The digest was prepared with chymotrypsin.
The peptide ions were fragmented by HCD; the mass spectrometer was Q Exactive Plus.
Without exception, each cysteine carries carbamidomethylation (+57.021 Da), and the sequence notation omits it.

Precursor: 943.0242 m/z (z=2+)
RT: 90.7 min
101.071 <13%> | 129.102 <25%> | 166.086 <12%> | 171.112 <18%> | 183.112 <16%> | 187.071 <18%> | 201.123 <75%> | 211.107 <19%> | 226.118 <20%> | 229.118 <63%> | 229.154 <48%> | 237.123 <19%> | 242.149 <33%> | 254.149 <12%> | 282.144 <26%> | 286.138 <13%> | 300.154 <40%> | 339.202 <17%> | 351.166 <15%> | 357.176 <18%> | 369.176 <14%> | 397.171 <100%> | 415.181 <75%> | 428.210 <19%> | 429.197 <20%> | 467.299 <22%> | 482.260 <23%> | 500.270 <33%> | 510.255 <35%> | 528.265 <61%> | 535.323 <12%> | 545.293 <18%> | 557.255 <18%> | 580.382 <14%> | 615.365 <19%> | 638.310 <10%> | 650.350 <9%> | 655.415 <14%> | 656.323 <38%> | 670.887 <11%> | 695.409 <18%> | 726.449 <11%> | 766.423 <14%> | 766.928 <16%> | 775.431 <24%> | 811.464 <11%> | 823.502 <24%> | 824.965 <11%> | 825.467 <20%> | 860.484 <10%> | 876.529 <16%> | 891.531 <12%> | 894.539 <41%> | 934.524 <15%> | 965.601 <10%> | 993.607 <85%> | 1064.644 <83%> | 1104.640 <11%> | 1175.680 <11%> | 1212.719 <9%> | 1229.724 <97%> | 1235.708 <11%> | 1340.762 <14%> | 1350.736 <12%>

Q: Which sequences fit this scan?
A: EVADLQPQLKIDKAVAF 0.99

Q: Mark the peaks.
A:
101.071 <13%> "imm Q" | 129.102 <25%> "?" | 166.086 <12%> "y1" | 171.112 <18%> "internal VA" | 183.112 <16%> "?" | 187.071 <18%> "internal AD" | 201.123 <75%> "a2" | 211.107 <19%> "b2-H2O" | 226.118 <20%> "internal QP" | 229.118 <63%> "b2" | 229.154 <48%> "?" | 237.123 <19%> "y2" | 242.149 <33%> "internal LQ" | 254.149 <12%> "?" | 282.144 <26%> "b3-H2O" | 286.138 <13%> "internal VAD" | 300.154 <40%> "b3" | 339.202 <17%> "internal LQP" | 351.166 <15%> "?" | 357.176 <18%> "internal DLQ" | 369.176 <14%> "?" | 397.171 <100%> "b4-H2O" | 415.181 <75%> "b4" | 428.210 <19%> "?" | 429.197 <20%> "?" | 467.299 <22%> "internal PQLK" | 482.260 <23%> "?" | 500.270 <33%> "a5" | 510.255 <35%> "b5-H2O" | 528.265 <61%> "b5" | 535.323 <12%> "y5" | 545.293 <18%> "?" | 557.255 <18%> "?" | 580.382 <14%> "internal PQLKI" | 615.365 <19%> "y11++" | 638.310 <10%> "b6-H2O" | 650.350 <9%> "y6" | 655.415 <14%> "?" | 656.323 <38%> "b6" | 670.887 <11%> "y12-NH3++" | 695.409 <18%> "internal PQLKID" | 726.449 <11%> "?" | 766.423 <14%> "b14-H2O++" | 766.928 <16%> "b14-H2O++ isotope" | 775.431 <24%> "b14++" | 811.464 <11%> "?" | 823.502 <24%> "?" | 824.965 <11%> "b15++" | 825.467 <20%> "b15++ isotope" | 860.484 <10%> "b16++" | 876.529 <16%> "?" | 891.531 <12%> "y8" | 894.539 <41%> "?" | 934.524 <15%> "?" | 965.601 <10%> "?" | 993.607 <85%> "?" | 1064.644 <83%> "?" | 1104.640 <11%> "?" | 1175.680 <11%> "?" | 1212.719 <9%> "?" | 1229.724 <97%> "y11" | 1235.708 <11%> "b11" | 1340.762 <14%> "y12-NH3" | 1350.736 <12%> "?"

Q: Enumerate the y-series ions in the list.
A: y1, y2, y5, y6, y8 and y11.

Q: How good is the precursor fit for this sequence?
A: theoretical_mz=943.0251; error=-1.0 ppm.